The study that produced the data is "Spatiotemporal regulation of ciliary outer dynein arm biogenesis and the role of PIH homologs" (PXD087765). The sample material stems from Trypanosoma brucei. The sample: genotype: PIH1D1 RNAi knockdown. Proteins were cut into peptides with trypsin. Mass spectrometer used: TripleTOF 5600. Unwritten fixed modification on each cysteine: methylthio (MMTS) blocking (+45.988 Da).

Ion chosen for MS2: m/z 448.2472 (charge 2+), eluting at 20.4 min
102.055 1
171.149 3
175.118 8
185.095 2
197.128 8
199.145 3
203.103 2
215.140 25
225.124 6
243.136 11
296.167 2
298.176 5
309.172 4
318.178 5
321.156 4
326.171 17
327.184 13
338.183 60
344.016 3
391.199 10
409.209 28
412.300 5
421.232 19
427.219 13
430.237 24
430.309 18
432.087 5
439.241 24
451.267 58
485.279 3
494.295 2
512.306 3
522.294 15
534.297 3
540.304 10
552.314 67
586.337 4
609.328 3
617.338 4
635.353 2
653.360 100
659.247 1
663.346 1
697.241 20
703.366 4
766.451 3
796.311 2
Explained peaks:
175.118  y1
338.183  y2
451.267  y3
552.314  y4
653.360  y5
327.184  y5++
766.451  y6
243.136  b2
321.156  y2-NH3
534.297  y4-H2O
635.353  y5-H2O
318.178  y5-H2O++
225.124  b2-H2O
326.171  b3-H2O
427.219  b4-H2O
540.304  b5-H2O
703.366  b6-H2O
102.055  a1
215.140  a2
439.241  precursor-H2O++
185.095  int. TT-H2O
203.103  int. TT
Rank 1: ELTTLYR (0.99)
Elemental formula: C40H66N10O13
Calculated mass: 894.4811 Da
Intensity explained: 69%
Cleavages seen: 6 of 6
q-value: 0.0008
Protein: Carbamoyl phosphate synthase arginine-specific large chain (Tb05.6E7.720, Q57U86)
Protein positions: 836-842
Neutral mass: 894.480 Da
Order taken from the database: none